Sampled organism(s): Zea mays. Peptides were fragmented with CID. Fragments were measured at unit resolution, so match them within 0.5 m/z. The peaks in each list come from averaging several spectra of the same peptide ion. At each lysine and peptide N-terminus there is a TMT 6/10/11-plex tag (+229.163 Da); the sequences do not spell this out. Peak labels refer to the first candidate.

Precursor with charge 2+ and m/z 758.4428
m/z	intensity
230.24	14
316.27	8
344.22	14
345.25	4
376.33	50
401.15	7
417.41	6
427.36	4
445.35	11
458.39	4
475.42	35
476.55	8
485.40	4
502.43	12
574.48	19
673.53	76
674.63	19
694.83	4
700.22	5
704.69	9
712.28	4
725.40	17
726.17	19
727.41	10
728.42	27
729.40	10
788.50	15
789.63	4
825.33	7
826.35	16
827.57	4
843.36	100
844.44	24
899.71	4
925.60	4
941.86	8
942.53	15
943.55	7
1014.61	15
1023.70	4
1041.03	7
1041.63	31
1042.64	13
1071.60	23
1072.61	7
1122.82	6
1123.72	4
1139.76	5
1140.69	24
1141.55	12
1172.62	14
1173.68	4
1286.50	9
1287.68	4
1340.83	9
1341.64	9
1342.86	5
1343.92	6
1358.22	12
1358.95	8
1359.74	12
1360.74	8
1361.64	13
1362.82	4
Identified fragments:
y1: 376.33
y2: 475.42
y3: 574.48
y4: 673.53
y5: 788.50
y7: 1014.61
y8: 1071.60
y9: 1172.62
b1: 344.22
b2: 445.35
b3: 502.43
b5: 728.42
b6: 843.36
b7: 942.53
b8: 1041.63
b9: 1140.69
y2-NH3: 458.39
y6-H2O: 899.71
b2-H2O: 427.36
b3-NH3: 485.40
b6-H2O: 825.33
b6-NH3: 826.35
b7-NH3: 925.60
b8-H2O: 1023.70
a1: 316.27
a2: 417.41
y2 isotope: 476.55
y4 isotope: 674.63
b5 isotope: 729.40
y5 isotope: 789.63
b6 isotope: 844.44
b7 isotope: 943.55
b8 isotope: 1042.64
y8 isotope: 1072.61
b9 isotope: 1141.55
y9 isotope: 1173.68
Assignment: NTGPEDVVVK
Assignment confidence: 99%
Also possible: none in contention
Modified residues: only the fixed ones | Elemental formula: C61[13C]8H116N14[15N]2O21 | Theoretical neutral mass: 1514.8710 Da | Intensity explained: 74% | Backbone bonds with an ion: 8 of 9 | Protein: Probable cinnamyl alcohol dehydrogenase (CAD, O24562) | Taxon: Zea mays